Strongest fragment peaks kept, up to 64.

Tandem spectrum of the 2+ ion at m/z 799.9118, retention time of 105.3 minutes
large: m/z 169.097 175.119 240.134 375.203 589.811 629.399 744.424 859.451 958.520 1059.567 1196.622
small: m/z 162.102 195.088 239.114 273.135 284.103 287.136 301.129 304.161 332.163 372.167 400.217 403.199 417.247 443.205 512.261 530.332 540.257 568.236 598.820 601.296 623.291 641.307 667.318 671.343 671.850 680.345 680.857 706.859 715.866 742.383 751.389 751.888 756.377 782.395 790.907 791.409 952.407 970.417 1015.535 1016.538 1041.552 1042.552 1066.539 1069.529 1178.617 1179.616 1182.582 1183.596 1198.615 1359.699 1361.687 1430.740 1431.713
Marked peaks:
  169.097 b2+
  175.119 y1+
  239.114 int HT
  240.134 b3+
  273.135 int YH-CO
  287.136 y2-NH3+
  301.129 int YH
  304.161 y2+
  372.167 int AYH
  375.203 a4+
  400.217 y3-NH3+
  403.199 b4+
  417.247 y3+
  443.205 int AAYH
  512.261 a5+
  530.332 y4+
  540.257 b5+
  589.811 y10-H2O++
  598.820 y10++
  623.291 b6-H2O+
  629.399 y5+
  641.307 b6+
  671.343 y11-H2O++
  671.850 y11-H2O++ isotope
  680.345 y11++
  706.859 y12-H2O++
  715.866 y12++
  742.383 y13-H2O++
  744.424 y6+
  751.389 y13++
  751.888 y13++ isotope
  790.907 prec-H2O++
  791.409 prec-NH3++
  859.451 y7+
  952.407 b9-H2O+
  958.520 y8+
  970.417 b9+
  1041.552 y9-H2O+
  1042.552 y9-NH3+
  1059.567 y9+
  1178.617 y10-H2O+
  1179.616 y10-NH3+
  1182.582 b11+
  1196.622 y10+
  1359.699 y11+
  1430.740 y12+
Best match: PAAYHTVDDVILER (99%)
Chemical formula: C71H111N19O23
Monoisotopic mass: 1597.8100 Da
Mass error: -0.6 ppm
Explained intensity: 91%
Cleavages seen: 13 of 13
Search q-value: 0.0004
Termini: one end was not made by the enzyme
Order not shown by the fragments: none

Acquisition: Species sampled: Cupriavidus metallidurans CH34. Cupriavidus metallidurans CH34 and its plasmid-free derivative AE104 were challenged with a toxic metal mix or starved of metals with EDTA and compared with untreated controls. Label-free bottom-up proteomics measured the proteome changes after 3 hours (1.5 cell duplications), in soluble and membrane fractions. Experimental condition: medium: Tris-buffered mineral salt medium with sodium gluconate. The peptides result from digestion with trypsin. The mass spectrometer used was Orbitrap Exploris 480, with HCD as the fragmentation method.